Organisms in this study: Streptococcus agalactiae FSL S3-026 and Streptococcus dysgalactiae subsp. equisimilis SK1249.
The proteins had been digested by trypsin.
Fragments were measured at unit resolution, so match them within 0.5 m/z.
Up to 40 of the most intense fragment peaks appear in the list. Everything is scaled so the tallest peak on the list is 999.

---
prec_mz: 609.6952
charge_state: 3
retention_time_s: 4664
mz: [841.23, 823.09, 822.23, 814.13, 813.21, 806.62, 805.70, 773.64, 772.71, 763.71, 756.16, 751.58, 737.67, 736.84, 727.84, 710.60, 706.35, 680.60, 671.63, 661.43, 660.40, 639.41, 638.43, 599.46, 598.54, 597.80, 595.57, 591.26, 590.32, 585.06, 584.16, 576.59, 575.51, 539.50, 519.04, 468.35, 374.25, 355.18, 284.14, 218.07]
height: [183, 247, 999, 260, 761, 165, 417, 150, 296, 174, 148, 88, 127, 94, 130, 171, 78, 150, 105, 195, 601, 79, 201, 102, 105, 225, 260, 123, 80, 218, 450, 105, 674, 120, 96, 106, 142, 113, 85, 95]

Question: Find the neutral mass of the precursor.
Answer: The expression (m/z − 1.00728) × 3 evaluates to 1826.064 Da.

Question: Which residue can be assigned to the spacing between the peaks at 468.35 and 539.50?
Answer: The spacing of 71.15 matches alanine (A), whose residue mass is 71.04.

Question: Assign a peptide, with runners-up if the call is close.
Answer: AIVAIAVLESSLGTQGVAK, 0.99

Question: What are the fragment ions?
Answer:
- 822.23: y17(2+)
- 813.21: y17-H2O(2+)
- 575.51: b12-H2O(2+)
- 660.40: y7
- 584.16: b12(2+)
- 805.70: b17(2+)
- 772.71: y16(2+)
- 595.57: y12(2+)
- 638.43: b7
- 661.43: y7 iso1
- 841.23: b18(2+)
- 680.60: y14(2+)
- 756.16: b16(2+)
- 374.25: y4
- 539.50: b6
- 355.18: b4
- 468.35: b5
- 519.04: b11-H2O(2+)
- 218.07: y2
- 736.84: y15(2+)
- 751.58: b8
- 284.14: b3
- 639.41: b7 iso1